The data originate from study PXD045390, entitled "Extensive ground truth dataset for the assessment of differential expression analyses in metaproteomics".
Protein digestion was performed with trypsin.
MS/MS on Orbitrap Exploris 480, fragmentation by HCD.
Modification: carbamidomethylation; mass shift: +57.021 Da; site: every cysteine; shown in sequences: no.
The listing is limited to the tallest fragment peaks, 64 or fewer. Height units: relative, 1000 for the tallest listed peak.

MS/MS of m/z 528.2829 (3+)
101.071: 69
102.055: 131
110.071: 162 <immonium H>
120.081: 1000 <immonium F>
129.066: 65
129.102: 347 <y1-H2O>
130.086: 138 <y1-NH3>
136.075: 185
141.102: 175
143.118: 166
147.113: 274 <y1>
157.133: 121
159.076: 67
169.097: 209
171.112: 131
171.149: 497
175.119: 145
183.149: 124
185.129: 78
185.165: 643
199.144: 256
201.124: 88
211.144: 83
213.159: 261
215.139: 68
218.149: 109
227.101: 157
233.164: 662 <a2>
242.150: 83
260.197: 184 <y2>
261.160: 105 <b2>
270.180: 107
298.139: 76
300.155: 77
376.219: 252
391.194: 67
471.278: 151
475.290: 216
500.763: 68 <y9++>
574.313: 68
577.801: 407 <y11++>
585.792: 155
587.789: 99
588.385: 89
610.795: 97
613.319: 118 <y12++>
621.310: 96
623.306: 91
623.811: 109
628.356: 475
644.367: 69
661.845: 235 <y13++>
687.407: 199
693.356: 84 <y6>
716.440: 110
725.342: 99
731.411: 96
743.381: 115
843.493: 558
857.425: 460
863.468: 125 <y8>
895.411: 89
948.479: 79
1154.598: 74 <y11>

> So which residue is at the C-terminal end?
Lysine [K].

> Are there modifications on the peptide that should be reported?
No, none.

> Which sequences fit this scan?
#1 FIPAPGHGLGFNDLK (prob. 99%)

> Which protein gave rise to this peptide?
Dehydrogenase/oxidoreductase (RL1497, Q1MJ68, Rhizobium johnstonii), residues 310 to 324 (other genes whose proteins hold it: 16).